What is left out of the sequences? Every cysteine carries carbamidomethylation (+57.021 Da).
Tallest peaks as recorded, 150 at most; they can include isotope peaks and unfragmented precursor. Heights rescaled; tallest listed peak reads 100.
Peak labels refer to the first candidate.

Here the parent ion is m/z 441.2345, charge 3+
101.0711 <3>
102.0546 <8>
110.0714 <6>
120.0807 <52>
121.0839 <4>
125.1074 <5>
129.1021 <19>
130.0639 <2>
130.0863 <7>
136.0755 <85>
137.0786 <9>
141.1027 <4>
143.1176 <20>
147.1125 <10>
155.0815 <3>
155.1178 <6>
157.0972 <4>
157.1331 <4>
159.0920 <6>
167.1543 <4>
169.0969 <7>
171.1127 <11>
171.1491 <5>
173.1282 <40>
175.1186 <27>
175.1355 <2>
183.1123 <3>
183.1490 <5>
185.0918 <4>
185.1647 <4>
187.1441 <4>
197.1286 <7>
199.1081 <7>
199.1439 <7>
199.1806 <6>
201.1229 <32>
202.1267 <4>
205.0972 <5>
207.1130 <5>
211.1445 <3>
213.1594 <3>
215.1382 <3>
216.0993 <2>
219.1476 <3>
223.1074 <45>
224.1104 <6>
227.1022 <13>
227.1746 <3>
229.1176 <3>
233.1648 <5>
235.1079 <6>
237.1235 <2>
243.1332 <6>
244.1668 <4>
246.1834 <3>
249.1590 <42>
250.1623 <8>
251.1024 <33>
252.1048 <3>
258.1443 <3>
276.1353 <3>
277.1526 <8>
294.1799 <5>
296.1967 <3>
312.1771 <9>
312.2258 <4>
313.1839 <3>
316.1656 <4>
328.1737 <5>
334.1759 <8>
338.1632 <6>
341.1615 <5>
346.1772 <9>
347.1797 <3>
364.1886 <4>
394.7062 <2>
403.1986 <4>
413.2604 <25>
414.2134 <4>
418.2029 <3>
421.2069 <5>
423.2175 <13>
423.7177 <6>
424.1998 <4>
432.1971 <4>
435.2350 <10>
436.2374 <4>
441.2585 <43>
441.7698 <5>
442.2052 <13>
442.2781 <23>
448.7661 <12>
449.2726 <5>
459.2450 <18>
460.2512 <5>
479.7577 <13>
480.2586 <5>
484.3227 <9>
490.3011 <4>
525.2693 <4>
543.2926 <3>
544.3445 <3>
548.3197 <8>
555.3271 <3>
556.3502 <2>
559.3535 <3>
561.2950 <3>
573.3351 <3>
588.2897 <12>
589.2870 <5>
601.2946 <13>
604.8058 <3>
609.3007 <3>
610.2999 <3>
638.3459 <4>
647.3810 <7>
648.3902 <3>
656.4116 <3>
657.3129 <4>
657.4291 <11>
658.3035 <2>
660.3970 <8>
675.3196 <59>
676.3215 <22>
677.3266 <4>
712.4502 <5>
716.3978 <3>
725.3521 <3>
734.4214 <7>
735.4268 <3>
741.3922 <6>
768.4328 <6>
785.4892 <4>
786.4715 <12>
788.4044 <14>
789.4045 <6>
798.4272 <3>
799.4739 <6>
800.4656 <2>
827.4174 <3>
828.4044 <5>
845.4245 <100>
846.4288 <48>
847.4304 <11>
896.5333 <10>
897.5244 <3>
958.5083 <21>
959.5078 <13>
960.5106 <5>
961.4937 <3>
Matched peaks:
175.1186  y1
312.1771  y2
459.2450  y3
588.2897  y4
675.3196  y5
338.1632  y5++
788.4044  y6
394.7062  y6++
845.4245  y7
423.2175  y7++
958.5083  y8
479.7577  y8++
561.2950  y9++
604.8058  y10++
201.1229  b2
364.1886  b3
647.3810  b6
657.3129  y5-H2O
827.4174  y7-H2O
828.4044  y7-NH3
414.2134  y7-H2O++
183.1123  b2-H2O
346.1772  b3-H2O
716.3978  b7-H2O
173.1282  a2
435.2350  parent-H2O+++
143.1176  int(IG-CO)
171.1127  int(IG)
223.1074  int(SY-CO)
249.1590  int(YI-CO)
251.1024  int(SY)
258.1443  int(GLS)
277.1526  int(YI)
334.1759  int(YIG)
421.2069  int(SYIG)
102.0546  imm. E
110.0714  imm. H
120.0807  imm. F
136.0755  imm. Y
121.0839  imm. F M+1
137.0786  imm. Y M+1
202.1267  b2 M+1
224.1104  int(SY-CO) M+1
250.1623  int(YI-CO) M+1
252.1048  int(SY) M+1
313.1839  y2 M+1
347.1797  b3-H2O M+1
423.7177  y7++ M+1
460.2512  y3 M+1
480.2586  y8++ M+1
648.3902  b6 M+1
676.3215  y5 M+1
677.3266  y5 M+2
789.4045  y6 M+1
846.4288  y7 M+1
847.4304  y7 M+2
959.5078  y8 M+1
960.5106  y8 M+2
What it could be:
#1 LSYIGLSEFHR (99%)
Modified residues: none
Elemental formula: C61H92N16O17
Theoretical neutral mass: 1320.6826 Da
Precursor mass error: -0.7 ppm
Cleavages seen: 10 of 10
Residues the ladder does not order: none

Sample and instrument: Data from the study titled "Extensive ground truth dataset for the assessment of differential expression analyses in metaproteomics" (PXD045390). The digesting enzyme was trypsin. Fragmentation by HCD; spectra measured on Orbitrap Exploris 480.